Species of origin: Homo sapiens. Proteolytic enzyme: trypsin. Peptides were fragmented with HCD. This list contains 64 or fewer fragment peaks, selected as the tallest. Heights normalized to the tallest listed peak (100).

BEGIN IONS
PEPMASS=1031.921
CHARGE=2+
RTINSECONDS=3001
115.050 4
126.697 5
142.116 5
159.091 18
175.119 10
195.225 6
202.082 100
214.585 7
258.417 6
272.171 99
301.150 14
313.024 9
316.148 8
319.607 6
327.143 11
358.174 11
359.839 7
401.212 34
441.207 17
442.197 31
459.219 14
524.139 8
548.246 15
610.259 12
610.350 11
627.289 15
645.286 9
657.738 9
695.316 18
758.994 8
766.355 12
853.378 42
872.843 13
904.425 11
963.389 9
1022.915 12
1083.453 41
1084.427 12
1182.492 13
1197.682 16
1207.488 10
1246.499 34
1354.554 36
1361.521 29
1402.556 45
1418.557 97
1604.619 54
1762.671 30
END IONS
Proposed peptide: SNVGTWGDYDDSAFM[Oxidation]EPR, 0.99
PTMs: oxidation on M15 | Calculated monoisotopic mass: 2061.8374 Da | Observed mass: 2061.827 Da | Order not fixed by the main ion series: S1-N2
Assigned peaks:
mz,ion
159.091,imm W
175.119,y1
202.082,b2
272.171,y2
301.150,b3
358.174,b4
401.212,y3
441.207,b5-H2O
442.197,b5-NH3
459.219,b5
548.246,y4
627.289,b6-H2O
695.316,y5
766.355,y6
853.378,y7
872.843,y15-H2O²⁺
963.389,b9-NH3
1022.915,precursor-H2O²⁺
1083.453,y9
1246.499,y10
1354.554,y12-CH4SO
1361.521,y11
1418.557,y12
1604.619,y13
1762.671,y15